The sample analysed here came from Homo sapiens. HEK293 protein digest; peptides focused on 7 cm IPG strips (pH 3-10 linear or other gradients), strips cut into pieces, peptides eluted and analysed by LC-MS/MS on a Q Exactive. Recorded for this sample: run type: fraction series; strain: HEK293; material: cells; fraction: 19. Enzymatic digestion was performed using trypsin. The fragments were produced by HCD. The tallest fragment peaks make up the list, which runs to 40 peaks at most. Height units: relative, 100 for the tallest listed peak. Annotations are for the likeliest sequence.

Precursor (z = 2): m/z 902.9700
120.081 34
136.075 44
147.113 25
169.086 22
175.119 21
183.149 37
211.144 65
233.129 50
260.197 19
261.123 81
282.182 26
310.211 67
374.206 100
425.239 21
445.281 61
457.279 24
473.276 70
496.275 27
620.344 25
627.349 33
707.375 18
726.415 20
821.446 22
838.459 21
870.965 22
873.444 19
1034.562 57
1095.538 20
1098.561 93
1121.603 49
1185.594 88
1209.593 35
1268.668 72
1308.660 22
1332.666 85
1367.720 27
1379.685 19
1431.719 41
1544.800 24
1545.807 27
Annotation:
y1 +K: 147.113
y2 +I: 260.197
y5 +GFY: 627.349
y6 +V: 726.415
y7 +M(ox): 873.444
y9 +PQ: 1098.561
y10 +S: 1185.594
y11 +F: 1332.666
y12 +V: 1431.719
y13 +L: 1544.800
y14^2 +P: 821.446
b2 +YP: 261.123
b3 +L: 374.206
b4 +V: 473.276
b5 +F: 620.344
b6 +S: 707.375
y9-CH4SO: 1034.562
y10-CH4SO: 1121.603
y11-CH4SO: 1268.668
a2: 233.129
a4: 445.281
precursor-CH4SO^2: 870.965
internal PL-CO: 183.149
internal PL: 211.144
internal PLV: 310.211
internal PLVF: 457.279
imm(F): 120.081
imm(Y): 136.075
y13 isotope: 1545.807
Best hit: YPLVFSPQM(ox)VGFYIK (almost certain)
Formula: C89H129N17O21S
Calculated monoisotopic mass: 1803.9270 Da
Precursor mass error: -0.8 ppm
Cleavages seen: 11 of 14
Protein match: Small subunit processome component 20 homolog (UTP20, O75691)
Residues: 467-481
Protein's organism: Homo sapiens
Residues whose order the peaks leave open: P7-Q8, G11-Y13